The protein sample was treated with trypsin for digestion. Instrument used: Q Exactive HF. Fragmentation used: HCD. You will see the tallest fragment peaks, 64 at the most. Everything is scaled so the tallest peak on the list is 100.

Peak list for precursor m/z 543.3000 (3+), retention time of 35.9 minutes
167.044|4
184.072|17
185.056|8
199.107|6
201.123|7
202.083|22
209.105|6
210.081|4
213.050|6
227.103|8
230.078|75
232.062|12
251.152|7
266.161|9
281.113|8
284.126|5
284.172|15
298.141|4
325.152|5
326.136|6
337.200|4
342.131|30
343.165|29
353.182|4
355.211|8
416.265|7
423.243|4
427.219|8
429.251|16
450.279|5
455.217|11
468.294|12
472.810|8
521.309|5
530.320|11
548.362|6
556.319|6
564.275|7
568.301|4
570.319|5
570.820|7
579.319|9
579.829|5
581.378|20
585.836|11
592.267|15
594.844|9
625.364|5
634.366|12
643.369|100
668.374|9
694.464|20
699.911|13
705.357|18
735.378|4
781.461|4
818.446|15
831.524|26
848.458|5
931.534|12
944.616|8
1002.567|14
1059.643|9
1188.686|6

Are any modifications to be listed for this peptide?
No modifications to list.

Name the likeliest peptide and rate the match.
NDLPEDIHLIIAHK
Reliability: 99%
Lower-ranked matches: none

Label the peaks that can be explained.
643.369 y11++, 230.078 b2, 342.131 int. PED, 343.165 b3, 831.524 y7, 202.083 a2, 694.464 y6, 581.378 y5, 705.357 int. PEDIHL, 429.251 y11+++, 284.172 y2, 699.911 y12++, 634.366 y11-H2O++, 468.294 y4, 455.217 int. DLPE, 530.320 y9++, 585.836 y10-H2O++, 594.844 y10++, 1059.643 y9, 266.161 y2-H2O, 227.103 int. PE, 355.211 y3, 944.616 y8, 472.810 y8++, 416.265 y7++, 251.152 int. IH, 199.107 int. PE-CO, 213.050 b2-NH3, 326.136 b3-NH3, 209.105 int. AH, 1188.686 y10, 325.152 b3-H2O, 337.200 y3-H2O